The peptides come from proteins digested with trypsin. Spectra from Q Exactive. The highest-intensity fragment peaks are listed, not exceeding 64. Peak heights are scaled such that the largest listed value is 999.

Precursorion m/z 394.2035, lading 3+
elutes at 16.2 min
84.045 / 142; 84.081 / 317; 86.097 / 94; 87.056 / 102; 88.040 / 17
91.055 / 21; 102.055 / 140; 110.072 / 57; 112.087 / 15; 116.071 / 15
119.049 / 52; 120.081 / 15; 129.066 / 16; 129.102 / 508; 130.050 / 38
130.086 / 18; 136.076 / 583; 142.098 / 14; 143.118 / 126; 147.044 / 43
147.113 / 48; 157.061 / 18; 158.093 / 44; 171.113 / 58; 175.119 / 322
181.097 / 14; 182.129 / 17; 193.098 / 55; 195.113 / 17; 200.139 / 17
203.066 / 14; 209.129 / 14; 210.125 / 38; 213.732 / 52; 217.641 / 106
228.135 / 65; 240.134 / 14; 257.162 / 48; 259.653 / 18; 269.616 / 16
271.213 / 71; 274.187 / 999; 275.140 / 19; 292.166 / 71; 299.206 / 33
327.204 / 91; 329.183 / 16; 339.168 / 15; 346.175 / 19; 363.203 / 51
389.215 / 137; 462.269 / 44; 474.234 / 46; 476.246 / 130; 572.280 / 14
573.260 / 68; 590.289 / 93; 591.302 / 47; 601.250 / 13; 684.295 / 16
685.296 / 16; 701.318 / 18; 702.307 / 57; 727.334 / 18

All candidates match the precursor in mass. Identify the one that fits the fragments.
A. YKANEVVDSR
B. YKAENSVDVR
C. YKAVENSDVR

C, i.e. YKAVENSDVR. Number of matched b and y ions: 4 for A, 6 for B and 9 for C.

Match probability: 98%
What each peak is: 84.045: immonium E-H2O, 84.081: immonium K-NH3, 87.056: immonium N, 88.040: immonium D, 102.055: immonium E, 112.087: immonium R-NH3, 136.076: immonium Y, 143.118: int(AV-CO), 158.093: y1-NH3, 171.113: int(AV), 175.119: y1, 195.113: y3 2+, 200.139: int(KA), 203.066: int(SD), 257.162: y2-NH3, 274.187: y2, 275.140: b2-NH3, 292.166: b2, 299.206: int(KAV), 346.175: b3-NH3, 363.203: b3, 389.215: y3, 462.269: b4, 476.246: y4, 572.280: y5-H2O, 573.260: y5-NH3, 590.289: y5, 701.318: y6-H2O, 702.307: y6-NH3